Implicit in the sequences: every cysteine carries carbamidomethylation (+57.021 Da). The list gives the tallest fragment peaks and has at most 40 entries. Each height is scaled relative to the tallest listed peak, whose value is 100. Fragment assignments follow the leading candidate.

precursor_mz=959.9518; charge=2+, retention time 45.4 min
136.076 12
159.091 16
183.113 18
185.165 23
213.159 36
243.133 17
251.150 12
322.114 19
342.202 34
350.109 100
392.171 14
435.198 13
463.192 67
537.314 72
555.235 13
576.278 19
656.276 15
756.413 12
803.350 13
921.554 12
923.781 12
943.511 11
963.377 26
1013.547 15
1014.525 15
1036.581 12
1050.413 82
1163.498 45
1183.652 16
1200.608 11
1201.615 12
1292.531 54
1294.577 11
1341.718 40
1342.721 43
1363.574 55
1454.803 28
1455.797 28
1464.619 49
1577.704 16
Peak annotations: [(392.171, "y3"), (555.235, "y4"), (656.276, "y5"), (803.350, "y6"), (963.377, "y7"), (1050.413, "y8"), (1163.498, "y9"), (1292.531, "y10"), (1363.574, "y11"), (1464.619, "y12"), (1577.704, "y13"), (213.159, "b2"), (342.202, "b3"), (756.413, "b7"), (185.165, "a2"), (243.133, "LE internal"), (136.076, "Imm-Y")]
Plausible peptides:
#1 VLELTAEISCFTYGCR, 99%
Mods: only the fixed ones; Molecular formula: C83H131N21O27S2; Cleavages seen: 12 of 15; Protein: Long-chain-fatty-acid--CoA ligase 4 (ACSL4, O60488); Protein's organism: Homo sapiens; Measured neutral mass: 1917.889 Da; Order not fixed by the main ion series: V1-L2, G14-R16

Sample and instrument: Sample source (organism): Homo sapiens. Conditions of this sample: run type: fraction series; strain: Hep3B; material: cells; health: hepatocellular carcinoma; method: Q Exactive, data-dependent LC-MS/MS; fraction: fraction 14. Tandem mass spectra were obtained by HCD.